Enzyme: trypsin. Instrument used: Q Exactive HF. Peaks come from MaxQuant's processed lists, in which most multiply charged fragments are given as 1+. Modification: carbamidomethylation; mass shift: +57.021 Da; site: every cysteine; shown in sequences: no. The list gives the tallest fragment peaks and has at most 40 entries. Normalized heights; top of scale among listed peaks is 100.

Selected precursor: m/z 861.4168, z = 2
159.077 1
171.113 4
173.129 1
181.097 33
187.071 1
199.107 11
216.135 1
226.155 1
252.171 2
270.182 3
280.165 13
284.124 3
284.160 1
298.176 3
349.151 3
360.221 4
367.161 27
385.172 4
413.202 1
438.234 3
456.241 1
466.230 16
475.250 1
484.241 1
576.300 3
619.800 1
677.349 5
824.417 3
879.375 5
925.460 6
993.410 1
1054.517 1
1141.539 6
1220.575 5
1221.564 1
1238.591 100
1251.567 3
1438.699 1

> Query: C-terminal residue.
The residue is lysine (K).

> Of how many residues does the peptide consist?
Number of residues: 17.

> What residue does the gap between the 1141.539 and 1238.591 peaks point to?
The match is proline (P): gap 97.052, residue mass 97.053.

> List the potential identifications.
DAPTVPSETFTTDGGVK (99%)

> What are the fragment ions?
1238.591	y12+
181.097	int(PT-H2O)
367.161	b4-H2O+
466.230	b5-H2O+
280.165	int(PTV-H2O)
199.107	int(PT)
1141.539	y11+
925.460	y9+
1220.575	y12-H2O+
677.349	y7+
171.113	int(PT-CO)
360.221	y4+
385.172	b4+
576.300	y6+
284.124	b3+
298.176	int(PTV)
824.417	y8+
484.241	b5+
1438.699	y14+
1221.564	y12-NH3+
159.077	a2+
1054.517	y10+
619.800	y12++
187.071	b2+
475.250	y5+
284.160	int(VPS)
413.202	int(VPSE)

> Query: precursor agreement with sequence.
The calculated value is m/z 861.4151, and the resulting error is +2.0 ppm.

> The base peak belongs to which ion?
Peak at m/z 1238.591, assigned y12+: the last 12 residues (PSETFTTDGGVK), charge 1+.